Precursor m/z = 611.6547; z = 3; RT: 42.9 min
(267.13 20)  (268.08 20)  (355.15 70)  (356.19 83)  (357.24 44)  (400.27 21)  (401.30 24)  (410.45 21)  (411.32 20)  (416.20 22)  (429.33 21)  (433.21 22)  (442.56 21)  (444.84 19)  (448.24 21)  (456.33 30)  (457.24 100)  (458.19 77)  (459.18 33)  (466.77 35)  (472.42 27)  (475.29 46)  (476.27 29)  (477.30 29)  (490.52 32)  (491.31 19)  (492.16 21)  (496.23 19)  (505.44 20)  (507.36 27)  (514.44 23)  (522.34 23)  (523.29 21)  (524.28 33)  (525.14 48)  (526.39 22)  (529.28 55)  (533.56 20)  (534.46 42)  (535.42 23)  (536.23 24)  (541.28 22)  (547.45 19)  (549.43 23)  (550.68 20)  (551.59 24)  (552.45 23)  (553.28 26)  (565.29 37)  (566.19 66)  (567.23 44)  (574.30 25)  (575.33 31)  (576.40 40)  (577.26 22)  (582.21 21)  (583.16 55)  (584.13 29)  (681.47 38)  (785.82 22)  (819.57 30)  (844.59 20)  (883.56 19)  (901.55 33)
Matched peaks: 472.42: y4+; 529.28: y5+ +G; 901.55: y9+; 507.36: b5+; 819.57: b9+; 410.45: b9++; 466.77: b10++ +I; 681.47: b15++
Assignment: GSPQHAAAVIGDTVGDPLK, probability 90%
PTMs: none | Calculated monoisotopic mass: 1831.9428 Da | Matched intensity: 13% | Source protein: H(+)-exporting diphosphatase (TCDM_04844, V5BFF6) | Position in protein: 758-776 | Species: Trypanosoma cruzi | Precursor neutral mass: 1831.942 Da

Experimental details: This sample is of Trypanosoma cruzi Dm28c origin. Experimental condition: strain: Dm28c; genotype: wild type. Proteolysis was carried out with trypsin. Measurements were performed with LTQ Orbitrap XL ETD as the instrument. The fragment scans are low resolution (about ±0.5 m/z).